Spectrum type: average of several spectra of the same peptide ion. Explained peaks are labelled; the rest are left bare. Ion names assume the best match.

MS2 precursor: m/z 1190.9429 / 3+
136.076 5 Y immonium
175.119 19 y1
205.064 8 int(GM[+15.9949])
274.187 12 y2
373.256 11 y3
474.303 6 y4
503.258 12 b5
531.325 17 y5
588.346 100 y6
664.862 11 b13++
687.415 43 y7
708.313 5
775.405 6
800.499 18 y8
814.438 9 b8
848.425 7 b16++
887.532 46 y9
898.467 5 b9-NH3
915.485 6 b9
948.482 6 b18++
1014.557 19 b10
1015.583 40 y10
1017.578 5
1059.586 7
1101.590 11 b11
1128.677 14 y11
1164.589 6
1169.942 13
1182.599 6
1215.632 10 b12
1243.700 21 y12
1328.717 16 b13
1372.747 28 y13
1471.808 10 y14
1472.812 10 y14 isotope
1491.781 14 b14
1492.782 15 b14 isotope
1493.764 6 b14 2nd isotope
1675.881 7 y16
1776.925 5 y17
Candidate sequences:
1. GTSTRPTLTVSNLYGM[+15.9949]VTGM[+15.9949]VEDLQSLVGGTVVR - high
Mods: oxidation on M16 and oxidation on M20 | Elemental formula: C151H256N42O53S2 | Monoisotopic mass: 3569.8069 Da | Share of listed intensity explained: 92% | Residues whose order the peaks leave open: G1-R5, P6-L8, G15-M16, G19-M20

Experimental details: The analysed material came from Escherichia coli. The fragmentation method was HCD.